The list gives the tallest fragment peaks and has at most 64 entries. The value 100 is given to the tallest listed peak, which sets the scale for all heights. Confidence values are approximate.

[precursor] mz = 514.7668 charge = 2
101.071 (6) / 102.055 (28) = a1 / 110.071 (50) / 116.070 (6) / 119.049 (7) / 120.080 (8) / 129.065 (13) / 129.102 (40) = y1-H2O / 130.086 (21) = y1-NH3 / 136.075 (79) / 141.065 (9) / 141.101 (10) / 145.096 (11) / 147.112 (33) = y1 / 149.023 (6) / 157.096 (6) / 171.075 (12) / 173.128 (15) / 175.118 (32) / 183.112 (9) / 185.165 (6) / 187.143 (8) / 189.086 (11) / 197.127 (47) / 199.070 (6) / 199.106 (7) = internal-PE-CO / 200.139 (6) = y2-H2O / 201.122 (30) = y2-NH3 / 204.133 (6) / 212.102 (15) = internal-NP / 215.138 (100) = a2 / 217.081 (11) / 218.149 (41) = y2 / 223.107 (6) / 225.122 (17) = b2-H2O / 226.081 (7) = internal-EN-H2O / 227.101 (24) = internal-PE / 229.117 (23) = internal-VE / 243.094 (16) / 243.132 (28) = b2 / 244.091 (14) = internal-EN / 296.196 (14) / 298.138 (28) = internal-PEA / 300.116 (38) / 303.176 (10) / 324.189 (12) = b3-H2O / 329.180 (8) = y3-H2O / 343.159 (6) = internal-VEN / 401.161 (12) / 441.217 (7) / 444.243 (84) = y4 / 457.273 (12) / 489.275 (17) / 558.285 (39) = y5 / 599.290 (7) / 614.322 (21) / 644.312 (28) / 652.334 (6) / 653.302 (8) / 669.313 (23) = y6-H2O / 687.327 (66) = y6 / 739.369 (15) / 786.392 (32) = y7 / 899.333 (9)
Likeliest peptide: ELVENPEAK 99%
PTMs: none
Formula: C44H73N11O17
Theoretical neutral mass: 1027.5186 Da
Explained intensity: 55%
Backbone bonds with an ion: 6 of 8
Protein: Adenyl-nucleotide exchange factor (DASC09_043090, A0AAV5QQF8)
Protein positions: 501-509
Specificity: one end was not made by the enzyme

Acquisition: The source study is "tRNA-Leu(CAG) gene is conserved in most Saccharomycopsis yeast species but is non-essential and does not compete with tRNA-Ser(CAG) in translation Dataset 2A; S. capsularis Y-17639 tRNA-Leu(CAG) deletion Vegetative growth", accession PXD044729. Source species: Saccharomycopsis capsularis. Sample conditions: strain: NRRL Y-17639; genotype: tRNA-Leu(CAG) deletion; material: cells; medium: YPD agar; time: 3 days vegetative growth. Protein cleavage by trypsin. For these measurements the instrument was Q Exactive. Charge deconvolution was applied to those fragments whose charge was readable.